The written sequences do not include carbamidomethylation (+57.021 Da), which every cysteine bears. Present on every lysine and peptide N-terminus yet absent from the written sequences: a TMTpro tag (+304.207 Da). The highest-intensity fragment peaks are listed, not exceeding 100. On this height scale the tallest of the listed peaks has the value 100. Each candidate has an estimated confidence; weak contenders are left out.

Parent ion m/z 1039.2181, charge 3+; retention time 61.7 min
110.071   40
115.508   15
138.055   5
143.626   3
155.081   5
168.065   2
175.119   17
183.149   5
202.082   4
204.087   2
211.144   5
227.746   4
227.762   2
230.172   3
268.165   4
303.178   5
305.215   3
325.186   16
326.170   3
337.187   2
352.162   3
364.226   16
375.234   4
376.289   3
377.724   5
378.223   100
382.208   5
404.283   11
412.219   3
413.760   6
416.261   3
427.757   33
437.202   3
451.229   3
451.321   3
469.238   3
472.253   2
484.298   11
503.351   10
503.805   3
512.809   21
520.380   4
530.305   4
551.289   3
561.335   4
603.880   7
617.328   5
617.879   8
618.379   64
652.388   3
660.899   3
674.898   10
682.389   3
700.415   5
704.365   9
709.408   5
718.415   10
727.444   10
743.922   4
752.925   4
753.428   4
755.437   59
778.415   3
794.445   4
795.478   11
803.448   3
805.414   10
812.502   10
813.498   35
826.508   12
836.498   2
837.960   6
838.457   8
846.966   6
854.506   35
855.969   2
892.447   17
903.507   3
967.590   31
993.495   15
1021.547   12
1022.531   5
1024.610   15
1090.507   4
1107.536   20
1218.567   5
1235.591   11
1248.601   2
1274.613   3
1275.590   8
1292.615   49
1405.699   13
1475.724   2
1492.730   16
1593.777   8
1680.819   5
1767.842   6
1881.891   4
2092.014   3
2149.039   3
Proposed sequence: VVDHVLGPLNSSTSLGQNTSTSSNLQR (99%)
Mods: only the fixed ones; Monoisotopic mass: 3114.6230 Da; Precursor mass error: +3.0 ppm; Intensity explained: 79%; Cleavages seen: 25 of 26; Taxon: Homo sapiens; Precursor neutral mass: 3114.632 Da; Residues the ladder does not order: none
Fragment annotation: 110.07 -> imm. H | 155.08 -> int(GP) | 175.12 -> y1 | 183.15 -> int(PL-28) | 202.08 -> int(NS) | 211.14 -> int(PL) | 268.17 -> int(LGP) | 303.18 -> y2 | 305.22 -> tag ion | 325.19 -> int(PLN) | 352.16 -> int(VDH) | 376.29 -> a1 | 378.22 -> b4^2 | 382.21 -> int(GPLN) | 404.28 -> b1 | 412.22 -> int(PLNS) | 416.26 -> y3 | 427.76 -> b5^2 | 451.23 -> int(VDHV) | 484.30 -> b6^2 | 503.35 -> b2 | 503.81 -> b7-18^2 | 512.81 -> b7^2 | 530.31 -> y4 | 561.34 -> b8^2 | 617.88 -> b9^2 | 618.38 -> b3 | 674.90 -> b10^2 | 704.37 -> y6 | 709.41 -> b11-18^2 | 718.42 -> b11^2 | 727.44 -> a4 | 752.93 -> b12-18^2 | 753.43 -> b12-18^2 13C | 755.44 -> b4 | 803.45 -> b13-18^2 | 805.41 -> y7 | 826.51 -> a5 | 836.50 -> b5-18 | 846.97 -> b14-18^2 | 854.51 -> b5 | 855.97 -> b14^2 | 892.45 -> y8 | 903.51 -> b15-18^2 | 967.59 -> b6 | 993.50 -> y9 | 1024.61 -> b7 | 1090.51 -> y10-17 | 1107.54 -> y10 | 1218.57 -> y11-17 | 1235.59 -> y11 | 1274.61 -> y12-18 | 1275.59 -> y12-17 | 1292.62 -> y12 | 1405.70 -> y13 | 1492.73 -> y14 | 1593.78 -> y15 | 1680.82 -> y16 | 1767.84 -> y17 | 1881.89 -> y18 | 2092.01 -> y20 | 2149.04 -> y21

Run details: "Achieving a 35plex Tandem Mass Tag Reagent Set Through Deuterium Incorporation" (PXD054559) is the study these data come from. The sample under study is from Homo sapiens. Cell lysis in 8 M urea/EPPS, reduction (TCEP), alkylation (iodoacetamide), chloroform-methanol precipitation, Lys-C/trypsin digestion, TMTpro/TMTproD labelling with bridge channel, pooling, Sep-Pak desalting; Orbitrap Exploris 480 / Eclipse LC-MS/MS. Experimental condition: material: cells. The proteins were cleaved with trypsin. Fragmentation method: HCD.